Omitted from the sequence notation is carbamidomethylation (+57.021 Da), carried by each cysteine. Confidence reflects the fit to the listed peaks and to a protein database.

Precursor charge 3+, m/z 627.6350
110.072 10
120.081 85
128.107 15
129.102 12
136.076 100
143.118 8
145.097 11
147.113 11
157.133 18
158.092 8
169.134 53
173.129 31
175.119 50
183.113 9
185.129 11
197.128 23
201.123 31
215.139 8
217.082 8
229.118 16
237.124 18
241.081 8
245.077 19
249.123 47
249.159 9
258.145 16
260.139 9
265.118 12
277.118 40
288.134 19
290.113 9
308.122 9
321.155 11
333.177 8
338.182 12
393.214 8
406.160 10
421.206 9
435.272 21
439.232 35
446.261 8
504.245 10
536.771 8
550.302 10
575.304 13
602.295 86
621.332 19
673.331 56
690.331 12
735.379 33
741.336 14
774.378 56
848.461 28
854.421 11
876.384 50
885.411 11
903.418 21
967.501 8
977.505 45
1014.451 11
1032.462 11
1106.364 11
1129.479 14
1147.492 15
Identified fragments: immonium Y 136.076, y1-NH3 158.092, a2 173.129, y1 175.119, b2-H2O 183.113, b2 201.123, internal-DE-CO 217.082, internal-LD 229.118, internal-TY-CO 237.124, internal-DE 245.077, internal-SGL 258.145, internal-TY 265.118, internal-YSG-H2O 290.113, internal-YSG 308.122, y2-NH3 321.155, y2 338.182, internal-YSGL 421.206, y3 439.232, y4 602.295, y5 673.331, y6 774.378, y7-H2O 885.411, y7 903.418, y8-H2O 1014.451, y8 1032.462, y9-H2O 1129.479, y9 1147.492
Likeliest peptide: VTYSGLLDEETAYTYR
Assignment confidence: 0.99
PTMs: none; Formula: C84H125N19O30; Theoretical neutral mass: 1879.8840 Da; Order not fixed by the main ion series: V1-T2, Y3-L7

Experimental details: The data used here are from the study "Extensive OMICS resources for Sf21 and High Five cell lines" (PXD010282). The study's record names Spodoptera frugiperda and Trichoplusia ni. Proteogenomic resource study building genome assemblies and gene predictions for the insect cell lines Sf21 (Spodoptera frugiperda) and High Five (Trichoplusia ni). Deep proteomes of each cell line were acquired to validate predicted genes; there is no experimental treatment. The sample: strain: Sf21; material: cells; extract: tryptic peptides, high pH reversed-phase prefractionated; method: MaxQuant Andromeda peak list, HCD FTMS. The digestion used trypsin. Fragment m/z values are singly charged equivalents where a charge could be assigned, and as recorded otherwise.